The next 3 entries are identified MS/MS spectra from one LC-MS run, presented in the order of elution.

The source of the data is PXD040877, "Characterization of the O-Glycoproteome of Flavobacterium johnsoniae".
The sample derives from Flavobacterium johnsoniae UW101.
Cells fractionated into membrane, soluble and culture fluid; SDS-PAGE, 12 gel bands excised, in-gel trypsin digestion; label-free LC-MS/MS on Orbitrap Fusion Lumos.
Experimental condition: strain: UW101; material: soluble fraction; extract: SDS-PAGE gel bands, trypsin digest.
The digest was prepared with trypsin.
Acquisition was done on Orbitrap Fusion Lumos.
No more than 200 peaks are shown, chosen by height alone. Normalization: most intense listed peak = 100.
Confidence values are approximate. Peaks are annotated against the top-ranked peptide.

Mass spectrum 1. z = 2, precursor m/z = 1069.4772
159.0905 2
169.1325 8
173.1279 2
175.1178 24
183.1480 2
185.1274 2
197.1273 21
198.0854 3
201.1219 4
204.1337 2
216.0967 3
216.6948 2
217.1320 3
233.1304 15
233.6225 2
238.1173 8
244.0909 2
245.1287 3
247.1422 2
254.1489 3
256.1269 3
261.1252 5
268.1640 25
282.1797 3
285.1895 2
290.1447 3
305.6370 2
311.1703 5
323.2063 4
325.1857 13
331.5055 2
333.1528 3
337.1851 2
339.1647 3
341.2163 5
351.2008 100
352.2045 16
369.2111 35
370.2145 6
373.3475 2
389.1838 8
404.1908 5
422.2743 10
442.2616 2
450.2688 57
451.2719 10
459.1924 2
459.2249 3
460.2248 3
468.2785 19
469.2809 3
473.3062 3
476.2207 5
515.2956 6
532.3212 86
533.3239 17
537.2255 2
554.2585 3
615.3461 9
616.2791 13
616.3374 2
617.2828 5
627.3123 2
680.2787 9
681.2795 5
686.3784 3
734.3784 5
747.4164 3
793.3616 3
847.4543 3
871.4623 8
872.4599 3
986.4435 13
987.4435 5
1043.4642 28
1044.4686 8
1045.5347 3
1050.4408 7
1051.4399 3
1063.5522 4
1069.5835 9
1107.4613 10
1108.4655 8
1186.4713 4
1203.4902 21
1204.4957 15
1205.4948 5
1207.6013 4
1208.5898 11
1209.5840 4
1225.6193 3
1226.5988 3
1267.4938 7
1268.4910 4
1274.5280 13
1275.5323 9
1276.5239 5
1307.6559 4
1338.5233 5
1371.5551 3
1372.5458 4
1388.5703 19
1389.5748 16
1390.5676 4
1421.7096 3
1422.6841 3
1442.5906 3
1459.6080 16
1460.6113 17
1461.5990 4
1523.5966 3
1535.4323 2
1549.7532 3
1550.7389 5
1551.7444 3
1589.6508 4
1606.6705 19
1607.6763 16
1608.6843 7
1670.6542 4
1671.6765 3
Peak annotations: y(1) (175.1178), y(2) (290.1447), y(3) (476.2207), y(5) (680.2787), y(6) (793.3616), y(8) (1050.4408), y(9) (1107.4613), y(10) (1267.4938), y(11) (1338.5233), y(13) (1523.5966), b(2) (197.1273), b(3) (268.1640), b(4) (369.2111), b(5) (468.2785), b(6) (615.3461), b(7) (686.3784), b(9) (871.4623), y(3)-NH3 (459.1924), y(5)-CH4SO (616.2791), y(8)-CH4SO (986.4435), y(9)-CH4SO (1043.4642), y(10)-CH4SO (1203.4902), y(11)-CH4SO (1274.5280), y(12)-CH4SO (1388.5703), y(13)-CH4SO (1459.6080), y(14)-CH4SO (1606.6705), b(4)-H2O (351.2008), b(5)-H2O (450.2688), a(2) (169.1325), a(4) (341.2163), TV-CO internal (173.1279), TV internal (201.1219), VF internal (247.1422), FAN internal (333.1528), FANA internal (404.1908), immonium W (159.0905), b(4)-H2O 13C (352.2045), b(4) 13C (370.2145), b(5)-H2O 13C (451.2719), b(5) 13C (469.2809), y(5)-CH4SO 13C (617.2828), y(5) 13C (681.2795), b(9) 13C (872.4599), y(8)-CH4SO 13C (987.4435), y(9)-CH4SO 13C (1044.4686), y(8) 13C (1051.4399), y(9) 13C (1108.4655), y(10)-CH4SO 13C (1204.4957), y(10)-CH4SO 13C2 (1205.4948), y(10) 13C (1268.4910), y(11)-CH4SO 13C (1275.5323), y(12)-CH4SO 13C (1389.5748), y(12)-CH4SO 13C2 (1390.5676), y(13)-CH4SO 13C (1460.6113), y(14)-CH4SO 13C (1607.6763), y(14)-CH4SO 13C2 (1608.6843)
Shortlist:
1) [Delta:H(2)C(2)]-IGATVFANAC[Carbamidomethyl]GPC[Carbamidomethyl]IGM[Oxidation]WDR, fairly confident, 90%
Calculated mass: 2136.9543 Da; Mass error: -6.8 ppm; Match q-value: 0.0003; Taxon: Flavobacterium johnsoniae; Residues whose order the peaks leave open: I1-G2, P12-C13, G15-M16

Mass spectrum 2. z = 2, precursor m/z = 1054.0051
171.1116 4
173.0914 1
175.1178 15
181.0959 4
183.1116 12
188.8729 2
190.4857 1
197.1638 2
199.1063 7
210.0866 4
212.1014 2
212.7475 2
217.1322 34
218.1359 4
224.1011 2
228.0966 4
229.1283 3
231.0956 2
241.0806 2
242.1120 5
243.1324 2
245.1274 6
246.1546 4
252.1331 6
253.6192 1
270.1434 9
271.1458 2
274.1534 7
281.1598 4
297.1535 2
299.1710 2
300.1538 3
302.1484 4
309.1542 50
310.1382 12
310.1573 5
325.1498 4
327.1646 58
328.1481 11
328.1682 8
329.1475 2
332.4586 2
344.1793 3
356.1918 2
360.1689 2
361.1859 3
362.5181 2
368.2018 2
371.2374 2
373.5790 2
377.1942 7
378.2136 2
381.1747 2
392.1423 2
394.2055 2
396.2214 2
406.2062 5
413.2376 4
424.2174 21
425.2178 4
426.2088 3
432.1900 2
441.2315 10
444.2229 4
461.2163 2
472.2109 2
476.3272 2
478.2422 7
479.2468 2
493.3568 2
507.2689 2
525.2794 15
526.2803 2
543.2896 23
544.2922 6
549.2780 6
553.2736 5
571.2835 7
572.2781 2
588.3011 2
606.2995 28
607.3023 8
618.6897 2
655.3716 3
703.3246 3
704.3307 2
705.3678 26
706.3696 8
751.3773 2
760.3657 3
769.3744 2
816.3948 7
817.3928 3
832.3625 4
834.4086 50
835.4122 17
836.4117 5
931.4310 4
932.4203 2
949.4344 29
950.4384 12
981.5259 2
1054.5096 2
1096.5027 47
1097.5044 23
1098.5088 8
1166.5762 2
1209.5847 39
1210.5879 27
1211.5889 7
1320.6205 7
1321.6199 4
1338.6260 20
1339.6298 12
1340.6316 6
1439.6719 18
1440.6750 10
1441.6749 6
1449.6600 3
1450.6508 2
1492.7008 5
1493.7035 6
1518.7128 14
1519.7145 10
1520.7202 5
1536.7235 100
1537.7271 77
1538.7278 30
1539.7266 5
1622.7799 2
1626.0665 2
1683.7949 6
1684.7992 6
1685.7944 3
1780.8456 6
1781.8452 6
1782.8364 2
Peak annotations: y(1) (175.1178), y(2) (246.1546), y(3) (377.1942), y(4) (478.2422), y(5) (549.2780), y(6) (606.2995), y(7) (705.3678), y(8) (834.4086), y(9) (949.4344), y(10) (1096.5027), y(11) (1209.5847), y(12) (1338.6260), y(13) (1439.6719), y(14) (1536.7235), y(15) (1683.7949), y(16) (1780.8456), b(2) (183.1116), b(3) (270.1434), b(4) (327.1646), b(5) (424.2174), b(6) (571.2835), y(2)-NH3 (229.1283), y(3)-NH3 (360.1689), y(4)-NH3 (461.2163), y(8)-H2O (816.3948), y(9)-H2O (931.4310), y(12)-H2O (1320.6205), y(14)-H2O (1518.7128), b(3)-H2O (252.1331), b(4)-H2O (309.1542), b(5)-H2O (406.2062), b(6)-H2O (553.2736), b(8)-H2O (751.3773), a(4) (299.1710), a(5) (396.2214), a(6) (543.2896), PT-CO internal (171.1116), AT internal (173.0914), PT-H2O internal (181.0959), PT internal (199.1063), PF-CO internal (217.1322), SGP-H2O internal (224.1011), TE internal (231.0956), SGP internal (242.1120), EL internal (243.1324), PF internal (245.1274), GPF internal (302.1484), PTE-H2O internal (310.1382), PTE internal (328.1481), TEL internal (344.1793), FDE internal (392.1423), PTEL internal (441.2315), PTELF internal (588.3011), PTELFD internal (703.3246), PF-CO internal 13C (218.1359), b(3) 13C (271.1458), b(4)-H2O 13C (310.1573), b(4) 13C (328.1682), b(5) 13C (425.2178), y(4) 13C (479.2468), a(6) 13C (544.2922), y(6) 13C (607.3023), PTELFD internal 13C (704.3307), y(7) 13C (706.3696), y(8)-H2O 13C (817.3928), y(8) 13C (835.4122), y(8) 13C2 (836.4117), y(9) 13C (950.4384), y(10) 13C (1097.5044), y(10) 13C2 (1098.5088), y(11) 13C (1210.5879), y(11) 13C2 (1211.5889), y(12)-H2O 13C (1321.6199), y(12) 13C (1339.6298), y(12) 13C2 (1340.6316), y(13) 13C (1440.6750), y(13) 13C2 (1441.6749), y(14)-H2O 13C (1519.7145), y(14)-H2O 13C2 (1520.7202), y(14) 13C (1537.7271), y(14) 13C2 (1538.7278), y(14) 13C3 (1539.7266), y(15) 13C (1684.7992), y(15) 13C2 (1685.7944), y(16) 13C (1781.8452), y(16) 13C2 (1782.8364)
Shortlist:
1) [Delta:H(2)C(2)]-VGSGPFPTELFDEVGATMAR, fairly confident, 90%
Calculated mass: 2106.0092 Da; Mass error: -6.4 ppm; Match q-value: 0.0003; Taxon: Flavobacterium johnsoniae; Residues whose order the peaks leave open: V1-G2

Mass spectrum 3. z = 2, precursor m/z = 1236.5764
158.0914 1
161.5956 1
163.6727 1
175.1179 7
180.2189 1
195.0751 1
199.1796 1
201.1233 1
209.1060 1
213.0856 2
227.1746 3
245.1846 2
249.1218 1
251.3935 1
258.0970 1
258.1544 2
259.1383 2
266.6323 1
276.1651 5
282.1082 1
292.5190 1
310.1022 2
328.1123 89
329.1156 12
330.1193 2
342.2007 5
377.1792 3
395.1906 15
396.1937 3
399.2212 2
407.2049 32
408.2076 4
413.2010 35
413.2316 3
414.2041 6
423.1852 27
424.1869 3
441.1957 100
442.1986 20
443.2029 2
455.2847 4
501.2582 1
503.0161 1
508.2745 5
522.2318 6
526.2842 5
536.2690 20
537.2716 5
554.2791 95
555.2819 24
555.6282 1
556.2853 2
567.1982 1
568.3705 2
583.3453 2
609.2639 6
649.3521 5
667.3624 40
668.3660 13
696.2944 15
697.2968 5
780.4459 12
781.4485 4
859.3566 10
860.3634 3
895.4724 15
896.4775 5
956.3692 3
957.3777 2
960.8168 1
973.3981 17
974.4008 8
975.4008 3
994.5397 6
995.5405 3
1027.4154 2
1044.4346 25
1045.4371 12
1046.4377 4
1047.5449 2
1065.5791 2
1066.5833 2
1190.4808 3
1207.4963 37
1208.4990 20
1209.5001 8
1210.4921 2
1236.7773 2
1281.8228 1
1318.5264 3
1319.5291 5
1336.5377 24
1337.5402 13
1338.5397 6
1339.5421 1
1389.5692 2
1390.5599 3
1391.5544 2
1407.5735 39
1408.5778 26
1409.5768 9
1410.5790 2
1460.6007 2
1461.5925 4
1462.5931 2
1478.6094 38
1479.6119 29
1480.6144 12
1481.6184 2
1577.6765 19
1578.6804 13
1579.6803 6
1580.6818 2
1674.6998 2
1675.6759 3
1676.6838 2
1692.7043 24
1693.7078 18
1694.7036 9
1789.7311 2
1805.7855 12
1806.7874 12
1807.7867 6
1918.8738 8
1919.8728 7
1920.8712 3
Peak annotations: y(1) (175.1179), y(2) (276.1651), y(3) (407.2049), y(4) (522.2318), y(5) (609.2639), y(6) (696.2944), y(7) (859.3566), y(8) (973.3981), y(9) (1044.4346), y(10) (1207.4963), y(11) (1336.5377), y(12) (1407.5735), y(13) (1478.6094), y(14) (1577.6765), y(15) (1692.7043), y(16) (1805.7855), y(17) (1918.8738), b(2) (213.0856), b(3) (328.1123), b(4) (441.1957), b(5) (554.2791), b(6) (667.3624), b(7) (780.4459), b(8) (895.4724), b(9) (994.5397), b(10) (1065.5791), y(1)-NH3 (158.0914), y(2)-H2O (258.1544), y(2)-NH3 (259.1383), y(8)-NH3 (956.3692), y(9)-NH3 (1027.4154), y(10)-NH3 (1190.4808), y(11)-H2O (1318.5264), y(12)-H2O (1389.5692), y(12)-NH3 (1390.5599), y(13)-H2O (1460.6007), y(13)-NH3 (1461.5925), y(15)-H2O (1674.6998), y(15)-NH3 (1675.6759), b(2)-H2O (195.0751), b(3)-H2O (310.1022), b(4)-H2O (423.1852), b(5)-H2O (536.2690), b(6)-H2O (649.3521), a(4) (413.2010), a(5) (526.2842), LL-CO internal (199.1796), LL internal (227.1746), DLL internal (342.2007), GDLL internal (399.2212), DLLL internal (455.2847), b(3) 13C (329.1156), b(3) 13C2 (330.1193), y(3) 13C (408.2076), a(4) 13C (414.2041), b(4)-H2O 13C (424.1869), b(4) 13C (442.1986), b(4) 13C2 (443.2029), b(5)-H2O 13C (537.2716), b(5) 13C (555.2819), b(5) 13C2 (556.2853), b(6) 13C (668.3660), y(6) 13C (697.2968), b(7) 13C (781.4485), y(7) 13C (860.3634), b(8) 13C (896.4775), y(8)-NH3 13C (957.3777), y(8) 13C (974.4008), y(8) 13C2 (975.4008), b(9) 13C (995.5405), y(9) 13C (1045.4371), y(9) 13C2 (1046.4377), b(10) 13C (1066.5833), y(10) 13C (1208.4990), y(10) 13C2 (1209.5001), y(11)-H2O 13C (1319.5291), y(11) 13C (1337.5402), y(11) 13C2 (1338.5397), y(11) 13C3 (1339.5421), y(12)-NH3 13C (1391.5544), y(12) 13C (1408.5778), y(12) 13C2 (1409.5768), y(12) 13C3 (1410.5790), y(13)-NH3 13C (1462.5931), y(13) 13C (1479.6119), y(13) 13C2 (1480.6144), y(13) 13C3 (1481.6184), y(14) 13C (1578.6804), y(14) 13C2 (1579.6803), y(14) 13C3 (1580.6818), y(15)-NH3 13C (1676.6838), y(15) 13C (1693.7078), y(15) 13C2 (1694.7036), y(16) 13C (1806.7874), y(16) 13C2 (1807.7867), y(17) 13C (1919.8728), y(17) 13C2 (1920.8712)
Shortlist:
1) [Delta:H(2)C(2)]-EGDLLLLDVAAEYANYSSDMTR, fairly confident, 90%
Calculated mass: 2471.1526 Da; Mass error: -5.8 ppm; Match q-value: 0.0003; Taxon: Flavobacterium johnsoniae; Residues whose order the peaks leave open: E1-G2